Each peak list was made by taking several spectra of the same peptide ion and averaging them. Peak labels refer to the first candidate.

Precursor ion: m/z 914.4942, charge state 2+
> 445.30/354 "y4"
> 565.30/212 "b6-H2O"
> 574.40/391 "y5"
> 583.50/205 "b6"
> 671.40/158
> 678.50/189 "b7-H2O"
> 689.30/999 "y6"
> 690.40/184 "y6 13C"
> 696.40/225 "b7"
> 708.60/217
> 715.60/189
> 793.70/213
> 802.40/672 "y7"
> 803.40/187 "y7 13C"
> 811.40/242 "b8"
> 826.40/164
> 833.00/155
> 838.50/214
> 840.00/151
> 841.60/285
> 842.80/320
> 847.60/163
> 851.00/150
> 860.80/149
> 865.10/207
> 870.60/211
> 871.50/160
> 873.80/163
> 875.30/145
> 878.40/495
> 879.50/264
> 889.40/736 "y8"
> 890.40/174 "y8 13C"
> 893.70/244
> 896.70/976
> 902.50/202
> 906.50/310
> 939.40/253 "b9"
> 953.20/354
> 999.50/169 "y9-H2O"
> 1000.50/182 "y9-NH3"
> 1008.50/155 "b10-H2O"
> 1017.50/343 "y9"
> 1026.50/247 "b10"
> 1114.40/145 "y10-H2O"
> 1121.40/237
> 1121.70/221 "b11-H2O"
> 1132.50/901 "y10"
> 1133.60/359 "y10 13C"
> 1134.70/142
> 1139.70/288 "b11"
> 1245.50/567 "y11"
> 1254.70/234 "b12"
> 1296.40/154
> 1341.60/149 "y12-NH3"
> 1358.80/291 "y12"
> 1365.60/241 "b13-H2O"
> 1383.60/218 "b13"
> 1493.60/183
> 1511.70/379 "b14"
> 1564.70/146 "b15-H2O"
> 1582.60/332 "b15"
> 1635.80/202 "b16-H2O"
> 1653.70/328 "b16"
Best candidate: GLSIVILDQSIDEQAAR (very strong)
Explained intensity: 61% | Protein's organism: Schizosaccharomyces pombe | Residues the ladder does not order: G1-V5

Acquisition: The sample was sourced from Schizosaccharomyces pombe. For these spectra the fragmentation method was CID. Fragment tolerance: 0.5 m/z.